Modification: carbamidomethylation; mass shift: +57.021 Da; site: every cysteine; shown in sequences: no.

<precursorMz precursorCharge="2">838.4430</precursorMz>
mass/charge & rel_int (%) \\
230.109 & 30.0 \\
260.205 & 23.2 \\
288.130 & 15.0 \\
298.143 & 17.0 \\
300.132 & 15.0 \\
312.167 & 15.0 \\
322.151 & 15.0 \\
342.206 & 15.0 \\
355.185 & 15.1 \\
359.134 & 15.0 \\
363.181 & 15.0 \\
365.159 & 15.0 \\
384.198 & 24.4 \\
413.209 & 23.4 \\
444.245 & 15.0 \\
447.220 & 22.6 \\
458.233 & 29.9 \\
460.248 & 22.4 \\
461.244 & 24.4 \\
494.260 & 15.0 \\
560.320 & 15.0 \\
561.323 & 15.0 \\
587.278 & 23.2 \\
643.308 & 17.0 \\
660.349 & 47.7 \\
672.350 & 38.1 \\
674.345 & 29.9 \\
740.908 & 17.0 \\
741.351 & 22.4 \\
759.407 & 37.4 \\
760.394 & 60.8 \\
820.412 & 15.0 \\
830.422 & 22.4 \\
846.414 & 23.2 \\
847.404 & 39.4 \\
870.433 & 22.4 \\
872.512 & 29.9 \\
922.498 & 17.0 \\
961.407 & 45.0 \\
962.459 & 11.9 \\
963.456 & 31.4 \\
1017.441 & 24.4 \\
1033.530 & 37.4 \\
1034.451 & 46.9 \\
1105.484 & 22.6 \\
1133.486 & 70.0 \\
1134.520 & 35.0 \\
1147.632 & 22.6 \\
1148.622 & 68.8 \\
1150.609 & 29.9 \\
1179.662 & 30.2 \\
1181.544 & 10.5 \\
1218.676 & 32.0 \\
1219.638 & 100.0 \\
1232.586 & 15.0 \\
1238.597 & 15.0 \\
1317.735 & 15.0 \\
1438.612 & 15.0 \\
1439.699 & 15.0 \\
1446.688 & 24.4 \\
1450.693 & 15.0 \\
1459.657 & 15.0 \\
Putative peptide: TQEVAFQLAQNWIK [highly likely]
Modified residues: none; Calculated mass: 1674.8730 Da; Bonds covered: 7 of 13; Measured neutral mass: 1674.871 Da; Order not fixed by the main ion series: T1-Q2, F6-Q7, A9-Q10, N11-K14
Explained peaks:
b(2)	230.109
b(4)	458.233
y(4)	560.320
y(6)	759.407
y(7)	872.512
y(9)	1147.632
y(10)	1218.676
y(11)	1317.735

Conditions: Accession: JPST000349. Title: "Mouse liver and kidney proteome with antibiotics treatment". The sample material stems from Mus musculus. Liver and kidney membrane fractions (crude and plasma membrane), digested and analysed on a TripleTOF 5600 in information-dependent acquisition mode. Recorded for this sample: material: kidney. Proteins were digested with trypsin. The instrument was TripleTOF 5600.